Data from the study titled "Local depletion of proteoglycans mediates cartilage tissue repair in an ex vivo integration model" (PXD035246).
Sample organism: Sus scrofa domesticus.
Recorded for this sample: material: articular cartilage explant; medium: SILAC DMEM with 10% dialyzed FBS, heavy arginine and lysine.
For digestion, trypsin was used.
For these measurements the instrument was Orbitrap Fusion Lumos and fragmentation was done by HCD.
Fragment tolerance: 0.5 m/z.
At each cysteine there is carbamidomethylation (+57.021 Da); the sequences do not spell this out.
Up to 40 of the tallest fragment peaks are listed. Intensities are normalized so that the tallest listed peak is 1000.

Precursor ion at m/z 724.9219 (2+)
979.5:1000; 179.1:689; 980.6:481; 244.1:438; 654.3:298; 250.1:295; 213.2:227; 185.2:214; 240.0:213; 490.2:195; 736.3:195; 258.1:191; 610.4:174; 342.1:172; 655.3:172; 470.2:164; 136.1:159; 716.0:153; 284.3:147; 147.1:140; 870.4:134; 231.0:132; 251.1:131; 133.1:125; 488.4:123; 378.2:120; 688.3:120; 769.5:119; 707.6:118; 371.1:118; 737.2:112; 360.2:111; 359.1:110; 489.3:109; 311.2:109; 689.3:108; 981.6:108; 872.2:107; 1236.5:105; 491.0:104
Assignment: VLEQPLDPSLIPK
Confidence: 0.99
Competing matches: none
Calculated mass: 1447.8286 Da | Precursor error: +0.4 ppm | Matched intensity: 46% | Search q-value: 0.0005 | Stretches of unproven order: V1-L2, P5-L6, P8-I11
Identified fragments: {"147.1": "y1", "244.1": "y2", "654.3": "y6", "769.5": "y7", "979.5": "y9", "490.2": "y9(2+)", "1236.5": "y11", "213.2": "b2", "342.1": "b3", "185.2": "a2", "470.2": "b4 or y4", "716.0": "parent-H2O(2+)", "980.6": "y9+i"}